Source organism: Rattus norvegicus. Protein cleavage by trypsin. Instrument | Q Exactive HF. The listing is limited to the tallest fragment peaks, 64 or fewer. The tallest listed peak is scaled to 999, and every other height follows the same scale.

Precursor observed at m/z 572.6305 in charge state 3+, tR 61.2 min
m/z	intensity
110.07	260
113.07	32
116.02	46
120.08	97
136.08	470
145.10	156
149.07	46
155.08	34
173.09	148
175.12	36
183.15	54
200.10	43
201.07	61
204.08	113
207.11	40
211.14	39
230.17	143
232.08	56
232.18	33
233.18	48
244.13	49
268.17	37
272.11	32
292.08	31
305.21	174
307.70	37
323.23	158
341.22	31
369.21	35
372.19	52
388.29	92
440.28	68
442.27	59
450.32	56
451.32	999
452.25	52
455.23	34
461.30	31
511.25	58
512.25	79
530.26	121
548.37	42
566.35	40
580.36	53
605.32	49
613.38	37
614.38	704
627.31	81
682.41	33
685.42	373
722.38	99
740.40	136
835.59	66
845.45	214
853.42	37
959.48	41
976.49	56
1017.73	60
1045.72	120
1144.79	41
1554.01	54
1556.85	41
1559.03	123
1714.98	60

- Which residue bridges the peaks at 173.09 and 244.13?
  The observed gap, 71.04, agrees with the residue mass of alanine (A), 71.04.

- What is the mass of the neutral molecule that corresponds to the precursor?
  M = (m/z − 1.00728) × 3 = 1714.870 Da.

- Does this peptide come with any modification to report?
  Yes, it is modified: carbamidomethylation on C10 and a TMTpro tag on K13.

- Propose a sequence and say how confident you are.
  TAAQTGPLMC(+57.02)AYK(+304.21) (0.99)

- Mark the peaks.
  136.08 immonium Y; 145.10 a2; 155.08 b2-H2O; 173.09 b2; 183.15 internal PL-CO; 200.10 internal AQ; 204.08 internal C(+57.02)A-CO; 211.14 internal PL; 232.08 internal C(+57.02)A; 244.13 b3; 268.17 internal GPL; 292.08 internal MC(+57.02); 305.21 whole tag; 307.70 y2++; 369.21 internal TGPL; 372.19 b4; 451.32 y1; 455.23 b5-H2O; 512.25 b6-H2O; 530.26 b6; 614.38 y2; 627.31 b7; 685.42 y3; 722.38 b8-H2O; 740.40 b8; 845.45 y4; 853.42 b9-H2O; 976.49 y5

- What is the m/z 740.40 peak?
  The ion b8 accounts for m/z 740.40: the first 8 residues (TAAQTGPL), charge 1+.

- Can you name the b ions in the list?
  b2, b3, b4, b6, b7 and b8.